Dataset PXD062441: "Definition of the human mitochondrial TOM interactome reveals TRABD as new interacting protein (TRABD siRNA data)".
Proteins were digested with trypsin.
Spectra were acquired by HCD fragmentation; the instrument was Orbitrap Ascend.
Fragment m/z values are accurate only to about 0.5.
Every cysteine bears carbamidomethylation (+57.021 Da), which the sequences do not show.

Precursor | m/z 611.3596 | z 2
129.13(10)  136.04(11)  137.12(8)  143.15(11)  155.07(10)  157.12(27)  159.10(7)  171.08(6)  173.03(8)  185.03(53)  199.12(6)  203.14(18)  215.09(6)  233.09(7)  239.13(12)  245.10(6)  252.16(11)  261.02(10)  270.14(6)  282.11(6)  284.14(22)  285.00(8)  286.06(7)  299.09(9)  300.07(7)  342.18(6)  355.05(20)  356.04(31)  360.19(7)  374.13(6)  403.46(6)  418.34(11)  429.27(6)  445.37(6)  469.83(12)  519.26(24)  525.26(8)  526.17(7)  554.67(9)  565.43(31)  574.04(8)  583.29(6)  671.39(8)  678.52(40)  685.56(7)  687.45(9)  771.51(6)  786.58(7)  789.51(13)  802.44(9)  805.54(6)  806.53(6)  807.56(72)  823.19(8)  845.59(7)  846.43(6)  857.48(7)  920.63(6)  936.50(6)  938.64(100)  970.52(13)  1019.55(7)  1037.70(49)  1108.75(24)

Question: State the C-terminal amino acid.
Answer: It is lysine (K).

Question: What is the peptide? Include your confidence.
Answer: IAVMELFR[Label:13C(6)15N(4)]PK[Label:13C(6)15N(2)] [confident]

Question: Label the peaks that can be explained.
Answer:
155.07  y1
252.16  y2
418.34  y3
565.43  y4
678.52  y5
807.56  y6
938.64  y7
469.83  y7 2+
1037.70  y8
519.26  y8 2+
1108.75  y9
185.03  b2
284.14  b3
970.52  b8
789.51  y6-H2O
920.63  y7-H2O
1019.55  y8-H2O
786.58  b7-H2O
157.12  a2

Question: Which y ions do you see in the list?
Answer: y1, y2, y3, y4, y5, y6, y7, y8 and y9.

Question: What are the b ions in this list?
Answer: b2, b3 and b8.

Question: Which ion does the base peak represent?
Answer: m/z: 938.64 | Ion: y7 | Description: the last 7 residues (MELFRPK), charge 1+